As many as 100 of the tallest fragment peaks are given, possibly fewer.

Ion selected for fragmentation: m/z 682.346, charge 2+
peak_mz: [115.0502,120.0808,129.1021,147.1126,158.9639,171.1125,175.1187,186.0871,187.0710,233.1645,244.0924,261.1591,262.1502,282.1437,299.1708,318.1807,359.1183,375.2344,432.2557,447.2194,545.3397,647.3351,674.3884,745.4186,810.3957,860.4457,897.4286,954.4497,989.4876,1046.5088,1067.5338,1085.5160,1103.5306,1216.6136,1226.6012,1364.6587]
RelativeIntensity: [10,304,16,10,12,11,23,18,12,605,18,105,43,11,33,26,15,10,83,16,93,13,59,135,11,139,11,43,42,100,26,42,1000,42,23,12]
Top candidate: FIGGEDAELGISR
Confidence: 99%
Formula: C59H94N16O21 | Matched intensity: 92% | Bonds covered: 12 of 12 | Protein: Putative amino acid transporter (NVIE_026360, A0A060HP80) | Residues: 289-301 | Species: Nitrososphaera viennensis | Neutral mass: 1362.677 Da
Fragment matches: int. GG (115.0502), imm(F) (120.0808), int. IG (171.1125), y1 (175.1187), int. GE (187.0710), a2 (233.1645), int. GGE (244.0924), b2 (261.1591), y2 (262.1502), b3 (318.1807), int. GGED (359.1183), y3 (375.2344), y4 (432.2557), y5 (545.3397), y6 (674.3884), y7 (745.4186), y8 (860.4457), y9 (989.4876), y10 (1046.5088), y11-H2O (1085.5160), y11 (1103.5306), y12 (1216.6136)

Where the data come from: The sample is from Nitrososphaera viennensis EN76. Sample details: strain: EN76; material: membrane fraction; medium: freshwater medium with ammonium chloride and pyruvate; setting: continuous bioreactor culture; extract: n-dodecyl-beta-D-maltoside solubilised membrane proteins, gel bands. The peptides result from digestion with trypsin. Source instrument: Q Exactive HF. Note that fragments of known charge are reported as if singly charged.